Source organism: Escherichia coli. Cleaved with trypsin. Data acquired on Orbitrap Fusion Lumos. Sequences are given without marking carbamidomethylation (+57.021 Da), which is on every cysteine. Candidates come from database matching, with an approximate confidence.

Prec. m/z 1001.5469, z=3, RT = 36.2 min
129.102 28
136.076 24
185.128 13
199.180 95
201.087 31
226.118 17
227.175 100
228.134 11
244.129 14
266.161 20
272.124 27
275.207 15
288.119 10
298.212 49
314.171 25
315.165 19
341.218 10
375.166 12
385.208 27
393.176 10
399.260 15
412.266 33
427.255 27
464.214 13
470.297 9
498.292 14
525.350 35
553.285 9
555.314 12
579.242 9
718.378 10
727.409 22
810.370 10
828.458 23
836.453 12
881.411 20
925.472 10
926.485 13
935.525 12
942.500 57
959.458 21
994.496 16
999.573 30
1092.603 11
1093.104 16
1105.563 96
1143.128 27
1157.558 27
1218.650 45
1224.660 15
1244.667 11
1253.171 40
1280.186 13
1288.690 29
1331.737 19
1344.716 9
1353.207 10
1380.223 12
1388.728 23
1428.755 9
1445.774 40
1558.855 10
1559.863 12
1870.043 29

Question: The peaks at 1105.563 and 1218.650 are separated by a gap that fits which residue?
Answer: The residue matching the gap of 113.087 is leucine or isoleucine (L/I), residue mass 113.084.

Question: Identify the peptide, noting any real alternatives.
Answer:
- LLAEAGYTADKPLTINLLYNTSDLHKK 99%

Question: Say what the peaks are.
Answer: y1-18 at 129.10 | Imm-Y at 136.08 | internal LA at 185.13 | a2 at 199.18 | internal AE at 201.09 | b2 at 227.18 | internal IN at 228.13 | internal DK at 244.13 | internal HK at 266.16 | internal AEA at 272.12 | y2 at 275.21 | internal TAD at 288.12 | b3 at 298.21 | internal LAE at 314.17 | internal ADK at 315.17 | internal INL at 341.22 | internal LAEA at 385.21 | internal AGYT at 393.18 | a4 at 399.26 | y3 at 412.27 | b4 at 427.26 | a5 at 470.30 | b5 at 498.29 | y4 at 525.35 | y9^2+ at 553.29 | b6 at 555.31 | b7 at 718.38 | y6 at 727.41 | y7 at 828.46 | b16^2+ at 836.45 | y8-17 at 925.47 | y16^2+ at 935.53 | y8 at 942.50 | y17^2+ at 999.57 | y19^2+ at 1092.60 | y19^2+ isotope at 1093.10 | y9 at 1105.56 | y20^2+ at 1143.13 | y10 at 1218.65 | y21^2+ at 1224.66 | y22-17^2+ at 1244.67 | y22^2+ at 1253.17 | y23-17^2+ at 1280.19 | y23^2+ at 1288.69 | y11 at 1331.74 | y24^2+ at 1353.21 | y25-17^2+ at 1380.22 | y25^2+ at 1388.73 | b26^2+ at 1428.76 | y12 at 1445.77 | y13 at 1558.86 | y13 isotope at 1559.86 | y16 at 1870.04

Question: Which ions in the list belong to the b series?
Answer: b2, b3, b4, b5, b6, b7, b16 and b26.